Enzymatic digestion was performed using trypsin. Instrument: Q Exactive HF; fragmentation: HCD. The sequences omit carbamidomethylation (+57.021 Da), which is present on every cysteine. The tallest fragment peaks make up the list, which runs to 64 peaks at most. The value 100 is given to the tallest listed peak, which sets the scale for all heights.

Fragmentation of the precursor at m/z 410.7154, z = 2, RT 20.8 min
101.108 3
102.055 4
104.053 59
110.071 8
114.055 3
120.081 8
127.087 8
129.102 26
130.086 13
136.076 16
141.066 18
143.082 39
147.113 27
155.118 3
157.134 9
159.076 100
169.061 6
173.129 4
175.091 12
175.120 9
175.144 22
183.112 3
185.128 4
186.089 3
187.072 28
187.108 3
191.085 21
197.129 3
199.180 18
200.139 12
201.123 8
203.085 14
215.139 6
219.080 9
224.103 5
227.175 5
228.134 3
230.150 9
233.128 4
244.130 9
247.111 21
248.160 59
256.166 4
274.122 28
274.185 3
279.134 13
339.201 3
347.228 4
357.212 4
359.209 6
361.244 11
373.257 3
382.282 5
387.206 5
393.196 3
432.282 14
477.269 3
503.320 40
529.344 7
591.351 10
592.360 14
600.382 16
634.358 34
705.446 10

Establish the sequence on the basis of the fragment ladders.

Converting the precursor at m/z 410.7154 (2+) to neutral mass gives 819.416 Da.

Reading from the C-terminal end, the y series starts at water plus a proton (19.018):
y1 147.113: +128.095 = K
y2 248.160: +101.047 = T
y3 361.244: +113.084 = L/I
y4 432.282: +71.038 = A
y5 503.320: +71.038 = A
y6 634.358: +131.038 = M
Intact peptide (MH+) less the final y ion: 186.07 = a gap consistent with W, or A + D, or E + G

The steps fix <186.07>MAALTK, where a mass stands for residues that they leave open. L = Leu or Ile.

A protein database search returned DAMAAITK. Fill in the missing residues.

DA weighs 186.064, for the gap of 186.07.
The whole peptide comes to 819.416 Da, against 819.416 measured.

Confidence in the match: near certain
Peak labels: 101.11 -> immonium K, 104.05 -> immonium M, 129.10 -> y1-H2O, 130.09 -> y1-NH3, 143.08 -> AA internal, 147.11 -> y1, 157.13 -> AI-CO internal, 159.08 -> a2, 169.06 -> b2-H2O, 175.09 -> AM-CO internal, 185.13 -> AI internal, 187.07 -> b2, 197.13 -> IT-H2O internal, 203.09 -> AM internal, 215.14 -> IT internal, 230.15 -> y2-H2O, 248.16 -> y2, 256.17 -> AAI internal, 274.12 -> AMA internal, 357.21 -> AAIT internal, 361.24 -> y3, 387.21 -> MAAI internal, 432.28 -> y4, 503.32 -> y5, 634.36 -> y6